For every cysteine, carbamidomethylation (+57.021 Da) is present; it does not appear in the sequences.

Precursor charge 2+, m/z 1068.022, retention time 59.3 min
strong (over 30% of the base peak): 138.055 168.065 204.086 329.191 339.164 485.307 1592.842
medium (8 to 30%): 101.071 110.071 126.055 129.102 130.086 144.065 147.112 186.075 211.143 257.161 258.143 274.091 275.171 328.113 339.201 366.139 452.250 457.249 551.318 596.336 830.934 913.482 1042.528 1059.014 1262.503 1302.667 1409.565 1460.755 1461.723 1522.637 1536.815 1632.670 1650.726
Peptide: ESEESIGTHYEFLQPLQK, 0.90
Mods: none
Formula: C95H143N23O33
Bonds covered: 8 of 17
Protein: Sterile alpha motif domain-containing protein 15 (SAMD15, Q9P1V8)
Neutral mass: 2134.029 Da
Residues whose order the peaks leave open: E1-E4, S5-I6, G7-T8, H9-E11, L13-Q14, P15-L16
Explained peaks: 147.112 = y1; 275.171 = y2; 485.307 = y4; 1302.667 = y10; 1460.755 = y12; 830.934 = y14(2+); 1262.503 = b11; 1409.565 = b12; 1650.726 = b14; 129.102 = y1-18; 130.086 = y1-17; 257.161 = y2-18; 258.143 = y2-17; 596.336 = y5-17; 328.113 = b3-18; 1059.014 = precursor-18(2+); 339.201 = LQP internal; 101.071 = Imm-Q; 110.071 = Imm-H

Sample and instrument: Origin (species): Homo sapiens. Sample conditions: material: ejaculated spermatozoa. The proteins were cleaved with trypsin. Ions fragmented via HCD.